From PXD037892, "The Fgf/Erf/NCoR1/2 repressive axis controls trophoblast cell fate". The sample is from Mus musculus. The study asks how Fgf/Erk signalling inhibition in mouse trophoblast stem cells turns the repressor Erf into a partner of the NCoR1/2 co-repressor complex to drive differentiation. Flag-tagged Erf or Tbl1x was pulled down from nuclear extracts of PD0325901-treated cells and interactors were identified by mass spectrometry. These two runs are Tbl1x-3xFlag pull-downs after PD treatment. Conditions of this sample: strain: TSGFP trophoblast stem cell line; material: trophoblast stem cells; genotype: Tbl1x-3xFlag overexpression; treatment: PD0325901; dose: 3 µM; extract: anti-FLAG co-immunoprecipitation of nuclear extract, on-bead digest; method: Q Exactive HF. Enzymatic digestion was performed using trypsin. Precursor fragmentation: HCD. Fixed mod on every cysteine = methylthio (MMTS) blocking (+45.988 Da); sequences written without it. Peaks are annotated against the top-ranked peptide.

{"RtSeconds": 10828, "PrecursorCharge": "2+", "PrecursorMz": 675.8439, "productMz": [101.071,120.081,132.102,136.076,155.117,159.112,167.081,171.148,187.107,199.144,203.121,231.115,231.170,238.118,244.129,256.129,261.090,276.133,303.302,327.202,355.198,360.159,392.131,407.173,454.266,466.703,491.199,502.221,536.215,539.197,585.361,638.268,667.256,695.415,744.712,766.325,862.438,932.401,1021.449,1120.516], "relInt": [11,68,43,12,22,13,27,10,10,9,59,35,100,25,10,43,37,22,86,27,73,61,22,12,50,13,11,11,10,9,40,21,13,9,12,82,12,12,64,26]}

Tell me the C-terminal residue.
L/I, leucine or isoleucine.

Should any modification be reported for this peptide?
No, there is none to report.

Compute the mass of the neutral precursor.
1349.673 Da. Working: subtract the proton mass 1.00728 from the m/z, then multiply by 2.

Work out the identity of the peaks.
101.07 is immonium Q, 120.08 is immonium F, 132.10 is y1, 171.15 is VV-CO internal, 199.14 is VV internal, 203.12 is a2, 231.12 is b2, 231.17 is y2, 238.12 is PSA-H2O internal, 256.13 is PSA internal, 261.09 is ME internal, 276.13 is FQ internal, 355.20 is PSAV internal, 360.16 is b3, 392.13 is MEM internal, 407.17 is MFQ internal, 454.27 is PSAVV internal, 491.20 is b4, 536.22 is EMFQ internal, 539.20 is MEMF internal, 585.36 is y6, 638.27 is b5, 695.42 is y7-H2O, 766.33 is b6, 932.40 is b8-H2O, 1021.45 is b9, 1120.52 is b10

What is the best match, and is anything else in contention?
#1 VMEMFQPSAVVL (0.99)

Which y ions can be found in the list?
y1, y2 and y6.

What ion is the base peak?
m/z 231.170, ion y2, the last 2 residues (VL), charge 1+.